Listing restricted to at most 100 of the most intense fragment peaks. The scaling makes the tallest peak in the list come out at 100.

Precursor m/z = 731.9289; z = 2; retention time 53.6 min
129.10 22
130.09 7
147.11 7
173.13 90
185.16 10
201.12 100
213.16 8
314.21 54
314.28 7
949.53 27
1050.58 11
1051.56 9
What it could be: {"TVLVTPYDKSVLK": "90%"}
Modified residues: none | Formula: C68H115N15O20 | Calculated mass: 1461.8443 Da | Precursor mass error: -0.7 ppm | Matched intensity: 95% | Cleavages seen: 5 of 12 | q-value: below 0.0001 | Precursor neutral mass: 1461.843 Da | Order taken from the database: T1-V2, P6-L12
Fragment ions: 129.10 is y1-18, 130.09 is y1-17, 147.11 is y1, 173.13 is a2, 185.16 is int(VL-28), 201.12 is b2, 213.16 is int(VL), 314.21 is b3, 949.53 is y8, 1050.58 is y9

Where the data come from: Taxonomy: Microbacterium sp. LEw-1055. The sample: strain: Viu22. Proteins were digested with trypsin. The experiment used Q Exactive HF as its mass spectrometer.